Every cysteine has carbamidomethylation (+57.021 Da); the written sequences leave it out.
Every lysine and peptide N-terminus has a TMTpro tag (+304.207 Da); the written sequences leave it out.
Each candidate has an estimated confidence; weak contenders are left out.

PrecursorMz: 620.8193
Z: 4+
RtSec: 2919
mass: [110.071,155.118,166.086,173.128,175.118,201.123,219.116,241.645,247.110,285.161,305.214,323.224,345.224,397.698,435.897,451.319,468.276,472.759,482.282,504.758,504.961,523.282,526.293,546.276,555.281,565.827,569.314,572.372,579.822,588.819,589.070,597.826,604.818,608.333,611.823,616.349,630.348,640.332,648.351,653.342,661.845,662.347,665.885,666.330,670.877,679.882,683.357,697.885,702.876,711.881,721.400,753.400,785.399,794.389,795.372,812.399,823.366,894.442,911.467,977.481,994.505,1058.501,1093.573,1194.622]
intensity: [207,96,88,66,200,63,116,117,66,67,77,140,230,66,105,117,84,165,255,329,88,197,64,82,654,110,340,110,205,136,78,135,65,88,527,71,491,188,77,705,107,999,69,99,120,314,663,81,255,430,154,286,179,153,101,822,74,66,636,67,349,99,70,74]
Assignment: M[Oxidation]RPSTDTITVM[Oxidation]VENSHGLR
Probability: 99%
Mods: oxidation on M1 and oxidation on M11 | Error: -0.1 ppm | Bond coverage: 13 of 18 | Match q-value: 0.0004 | Stretches of unproven order: M1-T5, G17-L18
Fragment ions: 110.071 is immonium H, 173.128 is int(TV-CO), 175.118 is y1, 201.123 is int(TV), 219.116 is int(VM[Oxidation]-CO), 241.645 is y4^2, 247.110 is int(VM[Oxidation]), 285.161 is y5^2, 305.214 is whole tag, 345.224 is y3, 397.698 is y7-H2O^2, 482.282 is y4, 504.758 is b6^2, 546.276 is b7-H2O^2, 555.281 is b7^2, 569.314 is y5, 604.818 is prec-CH4SO^4, 611.823 is b8^2, 653.342 is b9-H2O^2, 662.347 is b9^2, 666.330 is y6-NH3, 683.357 is y6, 702.876 is b10-H2O^2, 711.881 is b10^2, 785.399 is b11^2, 794.389 is y14^2, 795.372 is y7-NH3, 812.399 is y7, 894.442 is y8-NH3, 911.467 is y8, 994.505 is y9-CH4SO, 1058.501 is y9, 1093.573 is y10-CH4SO, 1194.622 is y11-CH4SO

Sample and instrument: Sample organism: Homo sapiens. For digestion, trypsin was used. Tandem mass spectra were obtained on Orbitrap Exploris 480 by means of HCD fragmentation.